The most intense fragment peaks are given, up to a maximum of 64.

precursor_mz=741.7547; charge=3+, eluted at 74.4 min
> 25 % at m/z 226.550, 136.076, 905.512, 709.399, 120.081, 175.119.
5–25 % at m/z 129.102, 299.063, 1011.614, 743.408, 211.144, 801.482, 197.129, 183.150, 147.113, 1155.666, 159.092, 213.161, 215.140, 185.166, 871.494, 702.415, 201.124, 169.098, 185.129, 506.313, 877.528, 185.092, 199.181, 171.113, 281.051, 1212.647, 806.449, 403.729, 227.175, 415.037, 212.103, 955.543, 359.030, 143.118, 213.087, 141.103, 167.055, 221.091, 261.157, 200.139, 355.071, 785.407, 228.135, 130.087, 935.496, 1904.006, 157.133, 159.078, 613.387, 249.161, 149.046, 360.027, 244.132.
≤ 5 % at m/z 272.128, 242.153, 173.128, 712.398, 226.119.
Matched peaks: 136.076 Imm-Y, 905.512 b8, 709.399 b6, 175.119 b3-H2O++, 129.102 y1-H2O, 1011.614 y9, 801.482 y7, 147.113 y1, 1155.666 y11, 702.415 y6, 506.313 y9++, 877.528 a8, 1212.647 b11, 806.449 b7, 403.729 b7++, 261.157 y2, 130.087 y1-NH3, 244.132 y2-NH3
Best hit: RPLINDPVYGSPLVTQLVNK 90%
Modifications: none
Calculated mass: 2222.2423 Da
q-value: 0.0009
Residues the ladder does not order: R1-D6, G10-S11, P12-L13, T15-V18

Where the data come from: The sample: material: tomb wall material. The proteins underwent trypsin digestion. Acquisition: HCD on Orbitrap Exploris 480.